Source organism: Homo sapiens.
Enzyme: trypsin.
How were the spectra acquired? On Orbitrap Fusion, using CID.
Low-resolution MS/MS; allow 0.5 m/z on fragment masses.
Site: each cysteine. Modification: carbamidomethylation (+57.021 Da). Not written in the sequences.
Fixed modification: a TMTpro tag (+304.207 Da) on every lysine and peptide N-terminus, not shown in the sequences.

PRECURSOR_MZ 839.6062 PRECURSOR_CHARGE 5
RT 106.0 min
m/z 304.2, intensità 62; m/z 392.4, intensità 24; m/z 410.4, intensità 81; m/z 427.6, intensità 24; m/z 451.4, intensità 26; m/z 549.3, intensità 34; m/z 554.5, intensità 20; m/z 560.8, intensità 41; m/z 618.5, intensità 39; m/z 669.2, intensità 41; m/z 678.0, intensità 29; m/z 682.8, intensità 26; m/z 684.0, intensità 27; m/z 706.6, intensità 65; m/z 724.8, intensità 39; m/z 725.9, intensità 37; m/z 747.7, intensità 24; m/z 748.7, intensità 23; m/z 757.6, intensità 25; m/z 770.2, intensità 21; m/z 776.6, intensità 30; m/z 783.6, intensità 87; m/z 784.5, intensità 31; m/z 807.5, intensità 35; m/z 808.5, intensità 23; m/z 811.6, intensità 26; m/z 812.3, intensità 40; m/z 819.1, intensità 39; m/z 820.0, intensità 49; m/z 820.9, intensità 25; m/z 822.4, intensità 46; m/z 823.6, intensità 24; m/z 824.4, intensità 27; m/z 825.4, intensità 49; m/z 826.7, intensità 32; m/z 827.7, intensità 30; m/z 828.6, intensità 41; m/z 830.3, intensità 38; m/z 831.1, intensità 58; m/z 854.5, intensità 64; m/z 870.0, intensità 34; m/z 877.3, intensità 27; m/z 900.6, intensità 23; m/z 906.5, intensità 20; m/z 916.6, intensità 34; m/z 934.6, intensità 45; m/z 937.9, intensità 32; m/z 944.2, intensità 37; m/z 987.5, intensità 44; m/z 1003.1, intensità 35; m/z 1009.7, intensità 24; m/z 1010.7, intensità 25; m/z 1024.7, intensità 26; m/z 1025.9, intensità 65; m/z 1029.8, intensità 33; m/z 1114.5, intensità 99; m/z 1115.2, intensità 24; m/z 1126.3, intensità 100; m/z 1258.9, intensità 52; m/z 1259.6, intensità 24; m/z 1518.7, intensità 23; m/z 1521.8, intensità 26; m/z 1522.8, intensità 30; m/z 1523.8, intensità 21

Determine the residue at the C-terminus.
R, that is, arginine.

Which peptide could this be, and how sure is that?
MLPHAPGVQMQAIPEDAVHEDSGDEDGEDPDKR (99%)

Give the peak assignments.
392.4 b4++ | 410.4 y4++ | 549.3 b2 | 554.5 b8++ | 618.5 a3 or b9++ | 682.8 y9++ | 684.0 b10++ | 776.6 b19+++ | 783.6 b4 | 784.5 b4 13C | 854.5 b5 | 870.0 y13++ | 877.3 y21+++ | 934.6 y5 | 987.5 y24+++ or b25+++ | 1003.1 y15++ | 1010.7 b16++ | 1025.9 b26+++ | 1114.5 y28+++ | 1126.3 b29+++ | 1258.9 y20++ | 1518.7 y11-H2O

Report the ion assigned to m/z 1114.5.
Assignment for m/z 1114.5: y28+++, i.e. the last 28 residues (PGVQMQAIPEDAVHEDSGDEDGEDPDKR), charge 3+.

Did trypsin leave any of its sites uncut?
Missed sites: 1, after K32.

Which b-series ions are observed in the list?
b2, b4, b5, b8, b10, b16, b19, b26 and b29.